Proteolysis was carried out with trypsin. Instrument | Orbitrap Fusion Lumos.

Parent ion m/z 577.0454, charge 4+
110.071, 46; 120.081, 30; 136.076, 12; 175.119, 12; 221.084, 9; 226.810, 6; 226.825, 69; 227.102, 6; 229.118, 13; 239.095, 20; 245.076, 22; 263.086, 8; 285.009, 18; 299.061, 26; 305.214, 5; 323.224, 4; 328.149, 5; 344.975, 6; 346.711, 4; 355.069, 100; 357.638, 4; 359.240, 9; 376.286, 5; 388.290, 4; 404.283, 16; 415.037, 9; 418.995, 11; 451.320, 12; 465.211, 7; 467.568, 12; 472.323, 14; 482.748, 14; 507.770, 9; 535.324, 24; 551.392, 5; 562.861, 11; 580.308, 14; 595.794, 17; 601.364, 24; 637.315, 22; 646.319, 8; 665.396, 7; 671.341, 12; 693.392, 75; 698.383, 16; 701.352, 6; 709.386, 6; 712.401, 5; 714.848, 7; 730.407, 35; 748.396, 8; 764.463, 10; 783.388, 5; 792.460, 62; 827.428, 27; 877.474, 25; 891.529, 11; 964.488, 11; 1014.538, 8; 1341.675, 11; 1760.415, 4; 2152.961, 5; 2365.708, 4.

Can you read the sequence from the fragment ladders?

The uncharged mass of the precursor at m/z 577.0454 (4+) is 2304.152 Da.

y series from the C-terminal end, starting value H2O + H+ (19.018):
y1 175.119: +156.101 = R
y3 359.240: +184.121 = a gap that may be A + L/I (this step gives no order)
y4 472.323: +113.083 = L/I
y5 601.364: +129.041 = E
y6 730.407: +129.043 = E
y7 877.474: +147.067 = F
y8 1014.538: +137.064 = H
y? 1341.675: +327.137 = a stretch that the mass alone does not identify
Whole peptide (MH+) minus the last y ion: 963.48 = a stretch that the mass alone does not identify

b series read N-terminus first; origin at a proton (1.007):
b1 404.283: +403.276 = V with the terminal +304.21
b2 535.324: +131.041 = M
b3 698.383: +163.059 = Y
b4 827.428: +129.045 = E
b5 964.488: +137.060 = H

The steps fix (+304.21)-VMYEH{327.137}HFEEL{184.121}R, where a mass stands for residues that they leave open. L stands for leucine or isoleucine, which have the same mass.

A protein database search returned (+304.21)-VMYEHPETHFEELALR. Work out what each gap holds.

- PET: calculated 327.143, observed 327.137
- AL: calculated 184.121, observed 184.121
Whole peptide: calculated 2304.153 Da, measured 2304.152.

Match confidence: secure, 99%
Fragment assignments: imm H (110.07) | imm F (120.08) | imm Y (136.08) | y1 (175.12) | internal PE (227.10) | intact tag (305.21) | internal PET (328.15) | y3 (359.24) | a1 (376.29) | b1 (404.28) | internal HPET (465.21) | y4 (472.32) | b5^2 (482.75) | y8^2 (507.77) | b2 (535.32) | b7^2 (595.79) | y5 (601.36) | b8-H2O^2 (637.32) | b8^2 (646.32) | y11^2 (671.34) | b3 (698.38) | y6-H2O (712.40) | b9^2 (714.85) | y6 (730.41) | b4 (827.43) | y7 (877.47) | b5 (964.49) | y8 (1014.54) | y11 (1341.68)